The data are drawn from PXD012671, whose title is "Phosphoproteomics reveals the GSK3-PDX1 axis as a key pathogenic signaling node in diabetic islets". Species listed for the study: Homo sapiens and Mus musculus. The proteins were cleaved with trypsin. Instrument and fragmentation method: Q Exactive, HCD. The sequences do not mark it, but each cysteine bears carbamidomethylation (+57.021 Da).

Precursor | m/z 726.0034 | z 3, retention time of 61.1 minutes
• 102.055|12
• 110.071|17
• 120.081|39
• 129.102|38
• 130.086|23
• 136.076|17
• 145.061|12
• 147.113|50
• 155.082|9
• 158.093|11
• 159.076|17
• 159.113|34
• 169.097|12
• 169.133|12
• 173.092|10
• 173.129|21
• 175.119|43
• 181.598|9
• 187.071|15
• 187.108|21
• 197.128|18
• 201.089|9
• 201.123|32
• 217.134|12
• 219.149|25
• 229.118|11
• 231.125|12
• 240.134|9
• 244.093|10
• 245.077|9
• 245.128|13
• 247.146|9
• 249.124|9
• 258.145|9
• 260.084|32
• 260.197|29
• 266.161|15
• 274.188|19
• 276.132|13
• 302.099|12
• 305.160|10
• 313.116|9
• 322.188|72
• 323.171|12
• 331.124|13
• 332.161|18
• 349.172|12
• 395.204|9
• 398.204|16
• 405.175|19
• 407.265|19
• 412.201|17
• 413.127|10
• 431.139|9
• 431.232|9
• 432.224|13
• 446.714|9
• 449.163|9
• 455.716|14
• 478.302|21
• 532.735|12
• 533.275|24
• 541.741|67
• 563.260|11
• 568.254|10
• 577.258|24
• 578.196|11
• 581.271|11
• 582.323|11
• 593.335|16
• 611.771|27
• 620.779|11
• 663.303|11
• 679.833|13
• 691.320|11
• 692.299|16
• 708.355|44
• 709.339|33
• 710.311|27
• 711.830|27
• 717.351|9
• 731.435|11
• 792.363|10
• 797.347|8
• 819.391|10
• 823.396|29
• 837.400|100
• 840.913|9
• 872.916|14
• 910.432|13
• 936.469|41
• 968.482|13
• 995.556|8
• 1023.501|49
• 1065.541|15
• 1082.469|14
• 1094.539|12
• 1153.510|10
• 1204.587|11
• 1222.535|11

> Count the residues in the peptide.
20 residues in total.

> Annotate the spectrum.
immonium E 102.055; immonium H 110.071; immonium F 120.081; y1-H2O 129.102; y1-NH3 130.086; internal-SG 145.061; y1 147.113; internal-AS 159.076; internal-SV-CO 159.113; internal-SV-H2O 169.097; internal-EA-CO 173.092; internal-LS-CO 173.129; internal-AD 187.071; internal-SV 187.108; internal-EA 201.089; internal-LS 201.123; internal-VE 229.118; internal-LSG-H2O 240.134; internal-GDA 244.093; internal-DE 245.077; internal-LSG 258.145; y2 260.197; b2 266.161; internal-DDA 302.099; internal-SGDA 331.124; b3 395.204; y3 407.265; b7 2+ 412.201; internal-EDDA 431.139; b8-H2O 2+ 446.714; b8 2+ 455.716; y4 478.302; b10-H2O 2+ 532.735; b10 2+ 541.741; b5-H2O 563.260; b11-H2O 2+ 568.254; b11 2+ 577.258; b5 581.271; y5 593.335; b12-H2O 2+ 611.771; b12 2+ 620.779; b6-H2O 692.299; y6 708.355; b6 710.311; y7-H2O 819.391; b7 823.396; y7 837.400; b8 910.432; y8 936.469; y9 1023.501; b10 1082.469; y10 1094.539; b11 1153.510; b12-H2O 1222.535

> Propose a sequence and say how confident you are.
KHEADELSGDASVEDDAFIK
Probability: 99%

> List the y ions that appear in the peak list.
y1, y2, y3, y4, y5, y6, y7, y8, y9 and y10.

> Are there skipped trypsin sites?
Count: 1. Location: after K1.

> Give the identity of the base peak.
The peak at m/z 837.400 is the ion y7, which here means the last 7 residues (EDDAFIK), charge 1+.

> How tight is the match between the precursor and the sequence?
With a calculated m/z of 726.0062, the error comes to -3.9 ppm.